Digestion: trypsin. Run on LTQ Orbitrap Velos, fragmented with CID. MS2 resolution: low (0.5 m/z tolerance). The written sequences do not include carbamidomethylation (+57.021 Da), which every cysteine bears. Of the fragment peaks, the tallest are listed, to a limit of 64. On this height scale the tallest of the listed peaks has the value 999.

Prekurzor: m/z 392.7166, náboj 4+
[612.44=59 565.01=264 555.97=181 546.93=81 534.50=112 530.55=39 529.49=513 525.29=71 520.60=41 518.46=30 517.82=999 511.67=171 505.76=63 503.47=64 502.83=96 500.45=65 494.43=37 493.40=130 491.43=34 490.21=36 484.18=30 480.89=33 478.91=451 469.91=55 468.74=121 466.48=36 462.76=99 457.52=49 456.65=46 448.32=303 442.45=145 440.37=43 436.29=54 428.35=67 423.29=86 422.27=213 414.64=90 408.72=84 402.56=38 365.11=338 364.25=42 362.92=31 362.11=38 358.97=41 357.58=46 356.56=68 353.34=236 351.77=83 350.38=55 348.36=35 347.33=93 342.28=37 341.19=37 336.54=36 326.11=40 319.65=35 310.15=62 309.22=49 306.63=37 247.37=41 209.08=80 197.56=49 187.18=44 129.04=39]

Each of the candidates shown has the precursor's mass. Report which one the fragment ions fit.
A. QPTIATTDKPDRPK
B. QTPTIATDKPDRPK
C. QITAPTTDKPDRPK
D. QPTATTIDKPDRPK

A, which is QPTIATTDKPDRPK. Match counts for b and y ions: 15 for A, 9 for B, 12 for C and 10 for D.

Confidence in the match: very high, 99%
Peak assignments: 529.49 = y9^2, 478.91 = y8^2 or b9^2, 448.32 = y12^3, 565.01 = y10^2, 353.34 = y9^3, 422.27 = b4-18, 555.97 = y10-18^2, 442.45 = b12^3 or y12-18^3, 493.40 = b5-18, 414.64 = b8^2 or y11^3, 423.29 = b4-18 isotope, 440.37 = b4, 494.43 = b5-18 isotope